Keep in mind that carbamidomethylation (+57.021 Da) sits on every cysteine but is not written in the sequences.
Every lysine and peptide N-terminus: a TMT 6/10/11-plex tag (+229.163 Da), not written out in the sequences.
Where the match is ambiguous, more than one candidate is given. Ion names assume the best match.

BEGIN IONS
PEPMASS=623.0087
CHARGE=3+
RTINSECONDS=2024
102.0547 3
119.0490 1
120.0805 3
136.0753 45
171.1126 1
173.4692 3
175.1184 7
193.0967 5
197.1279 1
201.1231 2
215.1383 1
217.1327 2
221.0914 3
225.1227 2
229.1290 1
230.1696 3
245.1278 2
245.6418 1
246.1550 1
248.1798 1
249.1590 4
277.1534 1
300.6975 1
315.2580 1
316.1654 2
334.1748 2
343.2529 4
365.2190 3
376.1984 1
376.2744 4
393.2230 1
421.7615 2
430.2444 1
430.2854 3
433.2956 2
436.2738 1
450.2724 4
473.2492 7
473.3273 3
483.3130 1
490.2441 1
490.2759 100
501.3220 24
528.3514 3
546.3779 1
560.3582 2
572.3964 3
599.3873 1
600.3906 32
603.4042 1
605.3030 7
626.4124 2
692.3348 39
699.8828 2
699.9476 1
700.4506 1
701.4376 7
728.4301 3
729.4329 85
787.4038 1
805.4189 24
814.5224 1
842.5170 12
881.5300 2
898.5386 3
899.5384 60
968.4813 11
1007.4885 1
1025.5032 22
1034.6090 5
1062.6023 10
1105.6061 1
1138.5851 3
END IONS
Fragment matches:
ion	m/z
y1+ +R	175.1184
y2+ +A	246.1550
y3+ +F	393.2230
y4+ +P	490.2759
y4++	245.6418
y5+ +D	605.3030
y6+ +S	692.3348
y7+ +L	805.4189
y8+ +Y	968.4813
y9+ +G	1025.5032
y10+ +L	1138.5851
b1+ +L	343.2529
b2+ +S	430.2854
b3+ +A	501.3220
b4+ +V	600.3906
b5+ +E	729.4329
b6+ +L	842.5170
b7+ +G	899.5384
b8+ +Y	1062.6023
y2-NH3+	229.1290
y3-NH3+	376.1984
y4-NH3+	473.2492
y7-H2O+	787.4038
y9-H2O+	1007.4885
b3-H2O+	483.3130
b7-H2O+	881.5300
a1+	315.2580
a3+	473.3273
a4+	572.3964
a5+	701.4376
a6+	814.5224
a8+	1034.6090
AV internal	171.1126
GY-CO internal	193.0967
LS internal	201.1231
PF-CO internal	217.1327
GY internal	221.0914
PF internal	245.1278
YL-CO internal	249.1590
YL internal	277.1534
PFA internal	316.1654
LGY internal	334.1748
immonium E	102.0547
immonium F	120.0805
immonium Y	136.0753
cleaved tag	230.1696
Rank 1: LSAVELGYLSDPFAR
Assignment confidence: 99%
Could also be: n/a
Modified residues: only the fixed ones; Calculated monoisotopic mass: 1866.0090 Da; Precursor mass error: -2.5 ppm; Bond coverage: 14 of 14; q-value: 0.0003; Taxon: Chaetomium thermophilum; Order not shown by the fragments: none

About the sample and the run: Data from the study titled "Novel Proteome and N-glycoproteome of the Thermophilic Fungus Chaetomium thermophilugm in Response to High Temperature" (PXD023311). The sample analysed here came from Thermochaetoides thermophila. The protease here was trypsin. Instrument = Q Exactive Plus; fragmentation = HCD.